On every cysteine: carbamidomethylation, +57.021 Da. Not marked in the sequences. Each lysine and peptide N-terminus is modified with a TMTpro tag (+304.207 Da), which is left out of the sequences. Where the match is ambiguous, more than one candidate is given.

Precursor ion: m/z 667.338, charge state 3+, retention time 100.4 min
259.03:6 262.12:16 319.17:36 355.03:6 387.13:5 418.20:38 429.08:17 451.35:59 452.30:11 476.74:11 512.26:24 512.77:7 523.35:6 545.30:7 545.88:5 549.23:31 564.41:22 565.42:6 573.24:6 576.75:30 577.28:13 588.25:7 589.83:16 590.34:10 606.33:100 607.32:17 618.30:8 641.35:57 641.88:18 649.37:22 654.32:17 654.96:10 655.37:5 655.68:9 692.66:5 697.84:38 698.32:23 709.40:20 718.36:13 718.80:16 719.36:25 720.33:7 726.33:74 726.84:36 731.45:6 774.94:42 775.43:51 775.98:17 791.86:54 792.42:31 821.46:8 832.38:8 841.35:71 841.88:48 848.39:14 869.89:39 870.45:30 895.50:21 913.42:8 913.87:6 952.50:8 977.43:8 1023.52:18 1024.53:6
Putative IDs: {"FAWWGAEELGMVGSR": "99%"}
Calculated mass: 1998.9947 Da; Intensity explained: 57%; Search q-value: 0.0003; Species: Streptomyces formicae; Observed mass: 1998.992 Da; Order taken from the database: none
Peak labels:
606.33	y6
726.33	b10(2+)
841.35	b12(2+)
641.35	b8(2+)
791.86	b11(2+)
774.94	y14(2+)
869.89	b13(2+)
418.20	y4
697.84	b9(2+)
319.17	y3
549.23	y5
576.75	b7(2+)
719.36	y7
895.50	b4
709.40	b3
1023.52	b6
607.32	y6 iso1
262.12	y2
848.39	y8
977.43	y9
952.50	b5
913.42	b14(2+)
832.38	b12-H2O(2+)
720.33	y7 iso1
588.25	y6-H2O
523.35	b2
1024.53	b6 iso1

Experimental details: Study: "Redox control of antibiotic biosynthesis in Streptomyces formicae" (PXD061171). organism=Streptomyces formicae. Sample details: material: whole-cell biomass; medium: SFM agar; time: 5 days growth. The proteins were cleaved with trypsin. MS/MS on Orbitrap Eclipse, fragmentation by CID. Fragment tolerance: 0.5 m/z.